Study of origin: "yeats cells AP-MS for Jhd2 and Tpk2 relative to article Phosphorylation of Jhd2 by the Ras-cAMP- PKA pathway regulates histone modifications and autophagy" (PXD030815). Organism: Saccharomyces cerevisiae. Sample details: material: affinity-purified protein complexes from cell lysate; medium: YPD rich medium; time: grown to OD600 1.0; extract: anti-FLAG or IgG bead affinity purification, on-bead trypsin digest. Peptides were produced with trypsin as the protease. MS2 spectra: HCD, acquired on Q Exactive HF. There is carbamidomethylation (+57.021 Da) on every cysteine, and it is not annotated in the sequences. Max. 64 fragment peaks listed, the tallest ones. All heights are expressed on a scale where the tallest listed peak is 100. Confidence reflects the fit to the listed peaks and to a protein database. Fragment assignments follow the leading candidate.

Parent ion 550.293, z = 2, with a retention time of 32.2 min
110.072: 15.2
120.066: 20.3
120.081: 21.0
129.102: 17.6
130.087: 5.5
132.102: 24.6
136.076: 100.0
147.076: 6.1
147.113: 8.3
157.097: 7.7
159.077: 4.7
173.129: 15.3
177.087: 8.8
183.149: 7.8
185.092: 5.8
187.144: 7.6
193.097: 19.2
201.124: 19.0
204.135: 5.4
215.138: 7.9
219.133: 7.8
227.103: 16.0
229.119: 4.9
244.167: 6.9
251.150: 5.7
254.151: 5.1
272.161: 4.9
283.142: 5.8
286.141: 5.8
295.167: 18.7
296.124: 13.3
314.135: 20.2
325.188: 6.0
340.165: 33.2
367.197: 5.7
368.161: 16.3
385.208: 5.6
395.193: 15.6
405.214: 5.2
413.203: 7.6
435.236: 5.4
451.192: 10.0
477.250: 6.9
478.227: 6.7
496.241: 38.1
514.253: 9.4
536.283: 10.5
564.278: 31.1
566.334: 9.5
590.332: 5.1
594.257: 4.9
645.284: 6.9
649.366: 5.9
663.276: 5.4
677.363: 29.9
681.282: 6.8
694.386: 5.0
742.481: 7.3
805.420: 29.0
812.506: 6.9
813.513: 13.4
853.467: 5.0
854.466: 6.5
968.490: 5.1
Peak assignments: 132.102 -> y1 | 295.167 -> y2 | 185.092 -> b2 | 314.135 -> b3 | 451.192 -> b4 | 564.278 -> b5 | 677.363 -> b6 | 805.420 -> b7 | 968.490 -> b8 | 405.214 -> y3-H2O | 296.124 -> b3-H2O | 157.097 -> a2 | 286.141 -> a3 | 536.283 -> a5 | 649.366 -> a6 | 477.250 -> PEHL internal | 590.332 -> PEHLI internal | 110.072 -> immonium H | 136.076 -> immonium Y
Likeliest peptide: SPEHLIQYL, probability 0.99
Chemical formula: C51H78N12O15 | Share of listed intensity explained: 43% | Bonds covered: 7 of 8 | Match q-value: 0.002 | Species: Saccharomyces cerevisiae | Precursor neutral mass: 1098.571 Da